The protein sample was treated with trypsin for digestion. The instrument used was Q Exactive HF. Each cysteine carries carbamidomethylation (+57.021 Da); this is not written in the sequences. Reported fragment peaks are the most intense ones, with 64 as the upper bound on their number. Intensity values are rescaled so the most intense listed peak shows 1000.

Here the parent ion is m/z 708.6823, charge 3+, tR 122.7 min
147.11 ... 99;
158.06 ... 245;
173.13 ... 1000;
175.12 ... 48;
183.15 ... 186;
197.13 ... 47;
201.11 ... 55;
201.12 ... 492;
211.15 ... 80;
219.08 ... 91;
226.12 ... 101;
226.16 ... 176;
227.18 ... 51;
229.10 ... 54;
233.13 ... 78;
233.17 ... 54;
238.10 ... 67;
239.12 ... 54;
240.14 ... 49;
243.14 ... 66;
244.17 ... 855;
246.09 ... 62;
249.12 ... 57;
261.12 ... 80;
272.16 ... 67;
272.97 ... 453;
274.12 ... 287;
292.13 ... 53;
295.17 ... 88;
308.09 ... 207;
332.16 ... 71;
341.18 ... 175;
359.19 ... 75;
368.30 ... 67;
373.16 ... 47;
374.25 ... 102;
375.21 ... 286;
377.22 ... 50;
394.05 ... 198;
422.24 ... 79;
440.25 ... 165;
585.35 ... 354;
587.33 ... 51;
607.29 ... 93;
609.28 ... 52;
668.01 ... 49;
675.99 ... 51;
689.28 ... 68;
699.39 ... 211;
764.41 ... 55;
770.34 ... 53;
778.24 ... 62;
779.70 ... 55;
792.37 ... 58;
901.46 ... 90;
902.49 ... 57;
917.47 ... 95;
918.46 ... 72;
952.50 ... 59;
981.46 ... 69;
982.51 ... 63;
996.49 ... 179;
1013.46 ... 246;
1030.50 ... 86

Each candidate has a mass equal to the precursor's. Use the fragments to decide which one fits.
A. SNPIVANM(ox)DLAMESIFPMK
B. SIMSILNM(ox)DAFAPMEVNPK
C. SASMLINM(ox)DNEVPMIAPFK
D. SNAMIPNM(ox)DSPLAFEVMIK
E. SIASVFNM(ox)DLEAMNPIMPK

SIASVFNM(ox)DLEAMNPIMPK, choice E.

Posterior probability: 85%
Competing matches: SIASVFNMDLEAM(ox)NPIMPK - 10%
What each peak is for the first candidate: 147.11 y1 | 173.13 a2 | 183.15 int. PI-CO | 201.12 b2 | 211.15 int. PI | 226.16 y2-H2O | 243.14 int. LE | 244.17 y2 | 246.09 int. MN | 272.16 b3 | 341.18 b4-H2O | 359.19 b4 | 375.21 y3 | 440.25 b5-H2O | 585.35 y5 | 587.33 b6-H2O | 699.39 y6 | 901.46 y8 | 1030.50 y9